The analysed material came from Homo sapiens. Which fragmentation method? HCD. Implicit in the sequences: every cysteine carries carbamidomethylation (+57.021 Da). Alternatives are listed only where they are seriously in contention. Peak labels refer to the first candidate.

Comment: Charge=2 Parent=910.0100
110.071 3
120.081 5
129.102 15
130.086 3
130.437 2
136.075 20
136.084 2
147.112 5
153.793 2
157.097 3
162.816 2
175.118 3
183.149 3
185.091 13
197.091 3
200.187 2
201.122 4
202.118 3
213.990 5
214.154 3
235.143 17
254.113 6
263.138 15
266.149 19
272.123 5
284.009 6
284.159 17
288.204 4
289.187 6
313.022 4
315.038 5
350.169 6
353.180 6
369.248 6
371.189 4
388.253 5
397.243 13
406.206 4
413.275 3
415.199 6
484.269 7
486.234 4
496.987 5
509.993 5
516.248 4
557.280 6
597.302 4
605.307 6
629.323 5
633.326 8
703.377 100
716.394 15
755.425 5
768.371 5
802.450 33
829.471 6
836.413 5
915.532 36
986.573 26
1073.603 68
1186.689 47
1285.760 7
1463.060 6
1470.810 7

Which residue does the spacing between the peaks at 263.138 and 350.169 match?
They sit 87.031 apart, and that matches serine (S) (residue mass 87.032).

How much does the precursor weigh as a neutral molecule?
From (m/z − 1.00728) × 2 we get 1818.005 Da.

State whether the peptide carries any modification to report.
No modifications to list.

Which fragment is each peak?
  147.112 y1
  289.187 y3
  388.253 y4
  703.377 y7
  802.450 y8
  915.532 y9
  986.573 y10
  1073.603 y11
  1186.689 y12
  1285.760 y13
  263.138 b2
  350.169 b3
  633.326 b6
  129.102 y1-H2O
  130.086 y1-NH3
  201.122 y2-NH3
  516.248 b5-H2O
  235.143 a2
  157.097 int(SP-CO)
  185.091 int(SP)
  254.113 int(SPS-H2O)
  266.149 int(VSP-H2O)
  272.123 int(SPS)
  284.159 int(VSP)
  397.243 int(PSVL)
  415.199 int(VPSM)
  557.280 int(PSMVAA)
  136.075 imm(Y)

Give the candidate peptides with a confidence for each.
YVSPSVLSALVPSMVAAK, fairly high, 90%

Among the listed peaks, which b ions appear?
b2, b3 and b6.

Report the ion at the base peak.
mz=703.377; ion=y7; description=the last 7 residues (PSMVAAK), charge 1+

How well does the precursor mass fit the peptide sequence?
From the calculated m/z, 910.0053, an error of +5.1 ppm follows.

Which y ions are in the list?
y1, y3, y4, y7, y8, y9, y10, y11, y12 and y13.